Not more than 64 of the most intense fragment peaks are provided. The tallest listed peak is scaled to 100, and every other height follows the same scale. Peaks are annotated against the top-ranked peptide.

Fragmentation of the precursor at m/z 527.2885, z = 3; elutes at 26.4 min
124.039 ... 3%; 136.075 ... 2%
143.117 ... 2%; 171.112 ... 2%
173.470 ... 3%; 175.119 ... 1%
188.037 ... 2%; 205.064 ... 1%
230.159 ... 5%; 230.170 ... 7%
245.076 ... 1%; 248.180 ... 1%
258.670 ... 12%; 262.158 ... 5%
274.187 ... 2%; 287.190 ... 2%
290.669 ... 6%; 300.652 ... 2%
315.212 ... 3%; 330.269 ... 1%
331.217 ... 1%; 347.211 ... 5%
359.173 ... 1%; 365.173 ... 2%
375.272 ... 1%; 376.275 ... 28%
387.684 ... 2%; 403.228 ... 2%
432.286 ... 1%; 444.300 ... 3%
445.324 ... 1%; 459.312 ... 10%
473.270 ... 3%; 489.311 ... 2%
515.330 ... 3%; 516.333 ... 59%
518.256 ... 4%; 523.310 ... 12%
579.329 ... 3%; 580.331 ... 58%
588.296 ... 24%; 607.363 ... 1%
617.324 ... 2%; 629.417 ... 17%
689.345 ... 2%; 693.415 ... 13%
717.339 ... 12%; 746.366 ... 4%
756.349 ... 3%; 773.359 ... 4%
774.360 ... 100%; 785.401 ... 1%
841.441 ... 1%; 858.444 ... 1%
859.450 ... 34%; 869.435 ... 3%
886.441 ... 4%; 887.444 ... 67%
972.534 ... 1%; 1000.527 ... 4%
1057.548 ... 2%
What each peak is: b5 774.360 | b6 887.444 | y3-CH4SO 516.333 | y3 580.331 | a6 859.450 | y1 376.275 | b3 588.296 | y4-CH4SO 629.417 | y4 693.415 | y3-CH4SO²⁺ 258.670 | y2 523.310 | b4 717.339 | y2-CH4SO 459.312 | whole tag 230.170 | y3²⁺ 290.669 | y4²⁺ 347.211 | y2²⁺ 262.158 | y2-CH4SO²⁺ 230.159 | a5 746.366 | b7 1000.527 | b6-H2O 869.435 | b5-H2O 756.349 | y4-CH4SO²⁺ 315.212 | b2 473.270 | internal GL 171.112 | b8 1057.548 | a4 689.345 | b1 287.190 | internal GL-CO 143.117 | internal GM(+15.99) 205.064 | a7 972.534 | internal DE 245.076
Putative peptide: (+229.16)-GWDEGLLGM(+15.99)K(+229.16) 0.99
Elemental formula: C65[13C]8H116N14[15N]2O20S; Theoretical neutral mass: 1578.8482 Da; Mass error: -2.8 ppm; Share of listed intensity explained: 90%; Backbone bonds with an ion: 9 of 9; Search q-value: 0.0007; Source protein: peptidylprolyl isomerase (CTHT_0068320, G0SH14); Observed mass: 1578.844 Da; Stretches of unproven order: none

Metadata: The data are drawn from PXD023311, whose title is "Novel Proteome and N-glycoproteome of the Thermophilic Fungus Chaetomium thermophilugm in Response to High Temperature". The sample was prepared from Thermochaetoides thermophila. Experimental condition: strain: CGMCC 3.17990; material: mycelium; medium: CCM medium; time: 3 days growth; temperature: 30, 50 and 55 °C mixed in one TMT set; fraction: 5. The peptides come from proteins digested with trypsin. Mass spectrometer Q Exactive Plus, fragmentation HCD.